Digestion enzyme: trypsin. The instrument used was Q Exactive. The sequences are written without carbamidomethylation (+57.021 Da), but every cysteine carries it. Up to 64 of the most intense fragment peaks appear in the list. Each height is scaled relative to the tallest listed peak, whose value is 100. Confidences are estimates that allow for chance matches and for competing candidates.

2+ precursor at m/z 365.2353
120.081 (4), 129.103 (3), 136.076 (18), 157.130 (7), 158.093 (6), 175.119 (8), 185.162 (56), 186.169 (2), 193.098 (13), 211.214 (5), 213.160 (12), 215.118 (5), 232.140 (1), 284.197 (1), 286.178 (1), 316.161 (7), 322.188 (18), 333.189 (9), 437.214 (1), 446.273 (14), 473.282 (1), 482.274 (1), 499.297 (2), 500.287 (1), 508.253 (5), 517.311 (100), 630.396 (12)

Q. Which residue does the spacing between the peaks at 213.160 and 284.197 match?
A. Spacing 71.037 -> alanine (A), residue mass 71.037.

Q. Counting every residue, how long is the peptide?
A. It contains 7 residues.

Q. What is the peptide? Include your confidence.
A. VIALTGR, secure, 99%

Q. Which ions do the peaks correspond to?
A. 158.093: y1-17; 175.119: y1; 185.162: a2; 213.160: b2; 232.140: y2; 284.197: b3; 286.178: int ALT; 316.161: y3-17; 333.189: y3; 446.273: y4; 499.297: y5-18; 500.287: y5-17; 517.311: y5; 630.396: y6

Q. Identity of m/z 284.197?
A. m/z 284.197 is identified as b3, representing the first 3 residues (VIA), charge 1+.

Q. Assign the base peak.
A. That's y5 at m/z 517.311, in other words the last 5 residues (ALTGR), charge 1+.

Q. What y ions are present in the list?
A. y1, y2, y3, y4, y5 and y6.